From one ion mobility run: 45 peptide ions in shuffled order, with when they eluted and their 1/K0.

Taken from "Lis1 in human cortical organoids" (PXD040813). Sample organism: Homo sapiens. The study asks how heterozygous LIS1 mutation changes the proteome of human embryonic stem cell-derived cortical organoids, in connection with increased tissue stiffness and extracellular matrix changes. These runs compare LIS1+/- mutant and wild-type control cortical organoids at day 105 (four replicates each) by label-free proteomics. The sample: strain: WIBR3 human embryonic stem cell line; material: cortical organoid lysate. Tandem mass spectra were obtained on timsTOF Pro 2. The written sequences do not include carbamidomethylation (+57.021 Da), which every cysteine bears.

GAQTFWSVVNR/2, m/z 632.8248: 51.8 min, 1/K0 0.887
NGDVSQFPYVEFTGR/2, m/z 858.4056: 60.3 min, 1/K0 1.020
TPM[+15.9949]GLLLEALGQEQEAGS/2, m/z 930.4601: 77.4 min, 1/K0 1.085
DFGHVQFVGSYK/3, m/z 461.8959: 43.9 min, 1/K0 0.736
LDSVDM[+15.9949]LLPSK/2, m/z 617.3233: 53.7 min, 1/K0 0.891
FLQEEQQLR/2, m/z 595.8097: 33.3 min, 1/K0 0.861
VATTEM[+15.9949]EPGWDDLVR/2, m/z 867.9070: 52.2 min, 1/K0 1.041
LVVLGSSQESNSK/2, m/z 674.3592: 23.9 min, 1/K0 0.929
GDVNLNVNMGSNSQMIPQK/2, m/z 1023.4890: 50.2 min, 1/K0 1.119
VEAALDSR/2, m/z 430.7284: 10.8 min, 1/K0 0.753
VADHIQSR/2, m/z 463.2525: 2.8 min, 1/K0 0.777
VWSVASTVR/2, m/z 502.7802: 33.7 min, 1/K0 0.804
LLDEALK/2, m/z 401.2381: 30.1 min, 1/K0 0.736
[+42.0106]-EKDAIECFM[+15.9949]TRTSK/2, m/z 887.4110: 45.6 min, 1/K0 1.037
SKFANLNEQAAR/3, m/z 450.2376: 15.0 min, 1/K0 0.748
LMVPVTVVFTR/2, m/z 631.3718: 68.6 min, 1/K0 0.902
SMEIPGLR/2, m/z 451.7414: 43.0 min, 1/K0 0.766
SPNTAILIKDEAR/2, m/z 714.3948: 27.6 min, 1/K0 0.999
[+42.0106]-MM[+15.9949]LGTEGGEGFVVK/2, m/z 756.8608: 64.7 min, 1/K0 1.020
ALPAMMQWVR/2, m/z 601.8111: 62.2 min, 1/K0 0.884
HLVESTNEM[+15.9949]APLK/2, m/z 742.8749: 20.0 min, 1/K0 0.964
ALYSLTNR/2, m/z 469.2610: 27.5 min, 1/K0 0.792
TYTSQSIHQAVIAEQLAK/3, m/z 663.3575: 43.0 min, 1/K0 0.923
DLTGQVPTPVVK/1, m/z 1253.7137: 45.7 min, 1/K0 1.530
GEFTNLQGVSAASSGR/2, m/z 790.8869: 37.9 min, 1/K0 0.985
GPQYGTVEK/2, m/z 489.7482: 9.2 min, 1/K0 0.797
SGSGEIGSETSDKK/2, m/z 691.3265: 3.9 min, 1/K0 0.927
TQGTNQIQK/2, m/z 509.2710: 3.7 min, 1/K0 0.822
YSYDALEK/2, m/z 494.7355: 25.8 min, 1/K0 0.809
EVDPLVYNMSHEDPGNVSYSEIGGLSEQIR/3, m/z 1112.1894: 70.3 min, 1/K0 1.023
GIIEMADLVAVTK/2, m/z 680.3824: 70.4 min, 1/K0 0.978
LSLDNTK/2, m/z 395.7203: 13.1 min, 1/K0 0.712
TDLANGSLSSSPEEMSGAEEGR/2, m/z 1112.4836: 41.4 min, 1/K0 1.136
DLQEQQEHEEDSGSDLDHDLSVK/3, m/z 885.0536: 36.1 min, 1/K0 1.000
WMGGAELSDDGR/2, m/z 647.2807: 35.9 min, 1/K0 0.897
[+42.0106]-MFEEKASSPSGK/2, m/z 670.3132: 27.5 min, 1/K0 0.931
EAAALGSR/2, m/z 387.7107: 5.2 min, 1/K0 0.713
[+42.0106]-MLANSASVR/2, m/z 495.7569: 39.4 min, 1/K0 0.843
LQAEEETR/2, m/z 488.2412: 6.6 min, 1/K0 0.793
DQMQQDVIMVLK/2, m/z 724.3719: 61.8 min, 1/K0 1.022
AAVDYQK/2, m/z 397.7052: 5.0 min, 1/K0 0.708
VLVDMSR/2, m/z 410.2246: 24.7 min, 1/K0 0.731
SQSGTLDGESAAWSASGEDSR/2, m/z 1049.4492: 36.3 min, 1/K0 1.096
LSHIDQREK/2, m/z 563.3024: 13.8 min, 1/K0 0.870
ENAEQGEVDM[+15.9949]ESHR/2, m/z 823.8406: 8.1 min, 1/K0 0.960